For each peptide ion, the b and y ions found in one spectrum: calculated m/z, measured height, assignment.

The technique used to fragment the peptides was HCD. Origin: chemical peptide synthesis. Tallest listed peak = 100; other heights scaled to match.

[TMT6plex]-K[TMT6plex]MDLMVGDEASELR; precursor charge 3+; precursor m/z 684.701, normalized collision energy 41
175.12	40	y1
288.20	25	y2
294.22	5	b1^2+
359.74	2	b2^2+
417.25	100	y3
473.79	20	b4^2+
504.28	2	y4
539.31	21	b5^2+
575.31	11	y5
587.43	2	b1
588.85	6	b6^2+
617.36	3	b7^2+
674.87	21	b8^2+
704.36	17	y6
739.39	10	b9^2+
774.91	2	b10^2+
818.43	2	b11^2+
819.38	2	y7
833.50	11	b3
876.41	14	y8
939.49	2	b13^2+
946.58	5	b4
975.47	8	y9
1077.62	3	b5
1106.51	4	y10
1219.60	7	y11
1334.63	2	y12
1465.67	1	y13

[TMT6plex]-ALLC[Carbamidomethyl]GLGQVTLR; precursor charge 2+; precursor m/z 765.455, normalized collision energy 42
175.12	64	y1
288.20	13	y2
301.21	100	b1
389.25	8	y3
414.29	70	b2
488.32	4	y4
527.38	35	b3
616.38	2	y5
673.40	11	y6
687.41	17	b4
744.43	46	b5
786.48	4	y7
843.50	16	y8
857.51	16	b6
914.53	16	b7
1003.54	21	y9
1042.59	14	b8
1116.62	16	y10
1141.66	3	b9
1229.70	12	y11
1242.71	1	b10
1355.79	4	b11

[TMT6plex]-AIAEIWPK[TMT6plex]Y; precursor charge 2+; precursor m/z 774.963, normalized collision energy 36
301.21	31	b1
414.29	23	b2
485.33	17	b3
539.34	5	y2
614.37	69	b4
636.39	100	y3
684.43	12	b8^2+
727.46	55	b5
822.47	36	y4
913.53	26	b6
935.56	9	y5
1064.60	7	y6
1135.63	11	y7
1248.72	5	y8

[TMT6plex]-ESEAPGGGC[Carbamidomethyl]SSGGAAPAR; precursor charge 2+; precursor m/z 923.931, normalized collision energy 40
175.12	35	y1
343.21	26	y3
359.21	49	b1
414.25	14	y4
446.24	36	b2
485.28	4	y5
575.29	100	b3
599.33	9	y7
646.32	65	b4
686.36	12	y8
773.39	9	y9
800.40	10	b6
857.42	6	b7
914.44	8	b8
933.42	6	y10
990.44	6	y11
1047.46	10	y12
1074.47	6	b9
1104.49	22	y13
1201.54	81	y14
1272.57	36	y15
1362.58	10	b13
1401.62	8	y16
1433.62	5	b14
1488.65	25	y17
1504.65	4	b15

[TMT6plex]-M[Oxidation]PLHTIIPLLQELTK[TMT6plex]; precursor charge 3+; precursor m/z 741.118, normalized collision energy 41
362.70	68	b4^2+
376.28	36	y1
377.21	17	b1
413.23	100	b5^2+
469.77	21	b6^2+
474.26	2	b2
477.32	55	y2
526.31	13	b7^2+
574.84	3	b8^2+
587.34	29	b3
590.41	41	y3
631.38	1	b9^2+
719.45	34	y4
724.40	10	b4
825.45	9	b5
847.51	27	y5
874.55	14	y13^2+
938.53	8	b6
960.59	18	y6
1051.62	6	b7
1073.68	5	y7
1170.73	22	y8
1283.81	1	y9

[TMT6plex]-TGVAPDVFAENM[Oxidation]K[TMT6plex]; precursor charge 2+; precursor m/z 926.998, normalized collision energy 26
331.22	18	b1
376.28	13	y1
388.24	10	b2
487.31	58	b3
523.31	4	y2
558.34	100	b4
637.35	15	y3
648.33	5	y9^2+
655.40	2	b5
766.40	7	y4
770.42	51	b6
837.43	10	y5
869.49	15	b7
984.50	18	y6
1016.56	11	b8
1083.57	28	y7
1087.60	7	b9
1198.60	3	y8
1216.64	16	b10
1295.65	52	y9
1330.68	6	b11
1366.69	27	y10
1477.72	4	b12
1522.78	7	y12

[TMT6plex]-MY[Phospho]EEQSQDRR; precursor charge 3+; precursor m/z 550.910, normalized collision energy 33
166.11	100	y2^2+
175.12	23	y1
223.63	3	y3^2+
287.66	4	y4^2+
331.17	10	y5^2+
331.22	4	y2
361.21	5	b1
395.20	21	y6^2+
446.25	3	y3
459.72	13	y7^2+
604.24	10	b2
733.28	13	b3
738.81	12	b9^2+
862.33	13	b4
990.38	4	b5
1320.50	9	b8

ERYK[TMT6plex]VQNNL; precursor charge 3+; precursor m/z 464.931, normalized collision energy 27
132.10	18	y1
246.14	9	y2
286.15	5	b2
360.19	4	y3
403.74	29	b4^2+
453.27	78	b5^2+
517.30	85	b6^2+
574.32	76	b7^2+
631.35	100	b8^2+

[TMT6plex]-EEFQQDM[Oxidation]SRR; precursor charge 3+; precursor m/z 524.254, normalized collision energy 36
166.11	12	y2^2+
175.12	36	y1
209.63	12	y3^2+
283.15	29	y4^2+
331.22	5	y2
340.66	2	y5^2+
359.21	18	b1
418.25	3	y3
488.26	100	b2
542.25	4	y8^2+
565.29	2	y4
606.77	2	y9^2+
635.32	56	b3
680.31	2	y5
698.82	5	b9^2+
763.38	34	b4
891.44	7	b5
1006.47	42	b6

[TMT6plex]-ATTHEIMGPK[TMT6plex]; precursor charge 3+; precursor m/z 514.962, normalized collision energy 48
237.17	5	y2^2+
301.21	14	b1
320.68	32	b4^2+
376.28	32	y1
385.21	19	b5^2+
402.26	36	b2
473.33	25	y2
503.30	100	b3
530.35	29	y3
640.36	13	b4
661.39	15	y4
769.40	5	b5
774.47	2	y5

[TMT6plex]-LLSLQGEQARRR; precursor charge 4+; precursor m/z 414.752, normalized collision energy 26
175.12	11	y1
291.50	2	y7^3+
334.18	3	y8^3+
343.25	18	b1
343.71	5	y5^2+
371.88	4	y9^3+
408.23	4	y6^2+
436.74	99	y7^2+
456.34	29	b2
500.77	100	y8^2+
543.37	72	b3
557.32	13	y9^2+
600.83	4	y10^2+
656.45	12	b4

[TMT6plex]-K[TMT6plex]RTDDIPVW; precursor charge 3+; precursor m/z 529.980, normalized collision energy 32
205.10	21	y1
304.17	1	y2
401.22	3	y3
480.31	8	b4^2+
514.30	2	y4
537.82	100	b5^2+
594.36	67	b6^2+
642.89	49	b7^2+
692.42	81	b8^2+
1074.63	1	b5
1187.71	1	b6

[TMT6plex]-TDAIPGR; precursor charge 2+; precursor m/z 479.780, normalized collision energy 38
175.12	55	y1
232.14	3	y2
329.19	50	y3
331.22	10	b1
442.28	7	y4
446.24	79	b2
513.31	88	y5
517.28	100	b3
628.34	11	y6
630.37	57	b4
727.42	2	b5
784.44	8	b6

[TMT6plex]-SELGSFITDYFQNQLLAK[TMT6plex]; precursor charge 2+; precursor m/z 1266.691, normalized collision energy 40
317.20	28	b1
376.28	69	y1
446.24	89	b2
447.31	68	y2
559.33	41	b3
560.40	50	y3
616.35	43	b4
673.48	27	y4
703.38	74	b5
801.54	14	y5
850.45	87	b6
915.58	19	y6
963.53	50	b7
1043.64	10	y7
1064.58	17	b8
1179.61	100	b9
1190.71	10	y8
1342.67	25	b10
1353.77	12	y9
1468.80	6	y10
1489.74	15	b11
1569.85	6	y11
1617.80	8	b12
1682.93	3	y12
1731.84	6	b13
1859.90	4	b14
1972.99	2	b15